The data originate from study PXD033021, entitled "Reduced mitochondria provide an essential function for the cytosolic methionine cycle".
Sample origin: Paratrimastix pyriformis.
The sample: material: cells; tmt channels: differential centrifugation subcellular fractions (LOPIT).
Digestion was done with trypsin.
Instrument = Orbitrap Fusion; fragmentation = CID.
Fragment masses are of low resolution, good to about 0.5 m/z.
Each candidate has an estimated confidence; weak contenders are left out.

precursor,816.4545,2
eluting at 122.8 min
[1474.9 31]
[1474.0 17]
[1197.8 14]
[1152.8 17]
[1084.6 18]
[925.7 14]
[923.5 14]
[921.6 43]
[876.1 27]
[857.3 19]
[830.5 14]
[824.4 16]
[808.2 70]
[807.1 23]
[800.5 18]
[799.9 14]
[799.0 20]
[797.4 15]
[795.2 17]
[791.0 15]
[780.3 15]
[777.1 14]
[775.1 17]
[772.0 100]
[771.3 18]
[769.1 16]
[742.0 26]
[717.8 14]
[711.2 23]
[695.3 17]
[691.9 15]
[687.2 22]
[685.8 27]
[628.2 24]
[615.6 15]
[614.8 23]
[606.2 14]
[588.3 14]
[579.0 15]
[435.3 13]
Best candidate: (+229.16)-SYTNLLYIYPR
Chance of being right: 99%
Mods: a TMT 6/10/11-plex tag on the N-terminus
Monoisotopic mass: 1630.8922 Da
Mass error: +1.4 ppm
Cleavages seen: 6 of 10
Source protein: DOCK family protein (PAPYR_8545, A0ABQ8UEL1)
Position in protein: 150-160
Cleavage: one end was not made by the enzyme
Annotated peaks: 435.3 -> y3+ | 695.3 -> b4+ | 711.2 -> y5+ | 824.4 -> y6+ | 921.6 -> b6+ | 1084.6 -> b7+ | 1152.8 -> y9+ | 1197.8 -> b8+